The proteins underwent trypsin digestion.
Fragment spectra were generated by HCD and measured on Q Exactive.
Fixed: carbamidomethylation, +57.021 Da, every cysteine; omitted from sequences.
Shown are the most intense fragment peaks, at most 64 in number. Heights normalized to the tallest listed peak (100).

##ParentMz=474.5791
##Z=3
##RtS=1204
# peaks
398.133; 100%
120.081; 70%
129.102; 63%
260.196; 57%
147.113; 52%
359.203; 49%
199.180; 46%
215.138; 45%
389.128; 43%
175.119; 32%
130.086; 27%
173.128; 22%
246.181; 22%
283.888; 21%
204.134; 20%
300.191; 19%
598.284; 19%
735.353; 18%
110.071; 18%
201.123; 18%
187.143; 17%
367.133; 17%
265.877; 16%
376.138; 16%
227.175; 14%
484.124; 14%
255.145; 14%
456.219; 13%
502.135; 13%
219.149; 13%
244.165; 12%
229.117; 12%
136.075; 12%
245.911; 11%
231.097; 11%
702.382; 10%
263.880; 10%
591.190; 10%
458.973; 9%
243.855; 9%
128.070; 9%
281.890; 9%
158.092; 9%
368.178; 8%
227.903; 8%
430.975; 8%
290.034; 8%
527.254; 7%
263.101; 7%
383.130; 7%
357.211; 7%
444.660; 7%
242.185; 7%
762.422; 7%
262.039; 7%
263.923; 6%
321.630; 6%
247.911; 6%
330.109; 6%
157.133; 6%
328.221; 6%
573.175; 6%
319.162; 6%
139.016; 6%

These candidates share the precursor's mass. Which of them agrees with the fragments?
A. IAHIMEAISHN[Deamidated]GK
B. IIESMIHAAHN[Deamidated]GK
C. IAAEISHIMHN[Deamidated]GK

Option B. The counts of b and y ions that match are 4 for A, 9 for B and 4 for C.

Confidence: very high, 99%
Explained peaks: 147.113 is y1 +K, 204.134 is y2 +G, 319.162 is y3 +N[Deamidated], 456.219 is y4 +H, 527.254 is y5 +A, 598.284 is y6 +A, 735.353 is y7 +H, 368.178 is y7(2+), 227.175 is b2 +II, 129.102 is y1-H2O, 130.086 is y1-NH3, 199.180 is a2, 328.221 is a3, 110.071 is immonium H